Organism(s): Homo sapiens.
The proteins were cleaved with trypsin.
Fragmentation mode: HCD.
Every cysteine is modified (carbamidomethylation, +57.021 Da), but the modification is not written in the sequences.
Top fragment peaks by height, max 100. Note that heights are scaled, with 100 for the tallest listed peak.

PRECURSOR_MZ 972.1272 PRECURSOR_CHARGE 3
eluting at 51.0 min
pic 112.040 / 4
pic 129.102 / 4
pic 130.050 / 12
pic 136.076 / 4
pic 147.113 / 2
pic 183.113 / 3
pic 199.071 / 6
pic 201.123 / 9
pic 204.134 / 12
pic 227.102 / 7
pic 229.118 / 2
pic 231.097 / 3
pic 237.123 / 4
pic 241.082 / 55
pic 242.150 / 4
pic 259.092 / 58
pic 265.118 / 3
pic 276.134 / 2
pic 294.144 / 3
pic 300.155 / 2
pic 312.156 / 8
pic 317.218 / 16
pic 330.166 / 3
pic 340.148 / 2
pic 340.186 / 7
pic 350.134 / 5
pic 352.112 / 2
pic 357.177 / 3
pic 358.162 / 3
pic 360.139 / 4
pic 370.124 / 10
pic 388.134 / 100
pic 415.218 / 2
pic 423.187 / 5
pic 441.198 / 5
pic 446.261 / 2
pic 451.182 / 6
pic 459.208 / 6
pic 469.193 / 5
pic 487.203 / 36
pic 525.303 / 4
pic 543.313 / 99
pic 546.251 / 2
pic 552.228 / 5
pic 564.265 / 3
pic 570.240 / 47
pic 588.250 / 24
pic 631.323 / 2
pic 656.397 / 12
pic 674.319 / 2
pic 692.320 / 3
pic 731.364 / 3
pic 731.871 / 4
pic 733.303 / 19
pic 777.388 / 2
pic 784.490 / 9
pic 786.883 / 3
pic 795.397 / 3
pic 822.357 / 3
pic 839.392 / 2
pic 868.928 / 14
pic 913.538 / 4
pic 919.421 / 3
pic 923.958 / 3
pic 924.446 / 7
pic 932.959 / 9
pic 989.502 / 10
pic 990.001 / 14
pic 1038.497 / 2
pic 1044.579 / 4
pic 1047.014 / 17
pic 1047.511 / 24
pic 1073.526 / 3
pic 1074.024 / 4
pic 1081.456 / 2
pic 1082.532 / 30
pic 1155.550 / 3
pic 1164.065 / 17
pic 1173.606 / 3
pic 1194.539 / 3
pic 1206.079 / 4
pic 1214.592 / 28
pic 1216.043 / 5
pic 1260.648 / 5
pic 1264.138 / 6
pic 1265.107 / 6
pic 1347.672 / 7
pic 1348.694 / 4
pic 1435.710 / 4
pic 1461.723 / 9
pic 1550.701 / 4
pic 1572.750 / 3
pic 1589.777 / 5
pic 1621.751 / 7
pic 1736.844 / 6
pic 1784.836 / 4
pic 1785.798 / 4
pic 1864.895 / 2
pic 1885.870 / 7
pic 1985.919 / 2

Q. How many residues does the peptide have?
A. A total of 25 residues.

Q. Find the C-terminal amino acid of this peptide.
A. K (lysine).

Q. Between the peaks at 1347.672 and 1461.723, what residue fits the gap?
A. Delta = 114.051; match: asparagine (N) (residue mass 114.043).

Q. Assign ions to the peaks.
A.
388.134	b3
543.313	y5
259.092	b2
241.082	b2-H2O
570.240	b5-H2O
487.203	b4
1082.532	y19^2+
1214.592	y21^2+
588.250	b5
1047.511	y18^2+ M+1
733.303	b6-H2O
1164.065	y20^2+
1047.014	y18^2+
317.218	y3
868.928	y15^2+
990.001	y17^2+ M+1
204.134	y2
656.397	y6
130.050	b1
370.124	b3-H2O
989.502	y17^2+
932.959	y16^2+
784.490	y7
201.123	internal-VT
1461.723	y13
312.156	internal-EVT-H2O
227.102	internal-PE
1347.672	y12
924.446	y16-NH3^2+
340.186	internal-IPE
459.208	a4
451.182	internal-TYAD
1736.844	y15
350.134	internal-YAD
1260.648	y11
469.193	b4-H2O
1589.777	y14
913.538	y8
1044.579	y9
1074.024	y19-NH3^2+
1206.079	y21-NH3^2+
360.139	a3
129.102	y1-H2O
136.076	imm(Y)
525.303	y5-H2O
237.123	internal-TY-CO
242.150	internal-LQ
731.871	y13^2+ M+1
786.883	y14-NH3^2+
923.958	y16-H2O^2+
357.177	internal-DLQ
795.397	y14^2+
265.118	internal-TY
822.357	b7
1073.526	y19-H2O^2+
731.364	y13^2+
1572.750	y14-NH3
330.166	internal-EVT
358.162	internal-EEV
231.097	a2
1155.550	y20-NH3^2+
183.113	internal-VT-H2O
229.118	internal-EV
446.261	y4
300.155	internal-ADL
1864.895	y16
1038.497	y18-NH3^2+
276.134	internal-QF
147.113	y1
340.148	internal-EEV-H2O

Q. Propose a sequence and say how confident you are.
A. [Acetyl]-SEEVTYADLQFQNSSEMEKIPEIGK
Reliability: very strong

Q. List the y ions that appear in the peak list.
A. y1, y2, y3, y4, y5, y6, y7, y8, y9, y11, y12, y13, y14, y15, y16, y17, y18, y19, y20 and y21.

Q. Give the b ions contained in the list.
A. b1, b2, b3, b4, b5 and b7.

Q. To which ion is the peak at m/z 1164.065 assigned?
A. The ion observed at m/z 1164.065 is y20^2+. It represents the last 20 residues (YADLQFQNSSEMEKIPEIGK), charge 2+.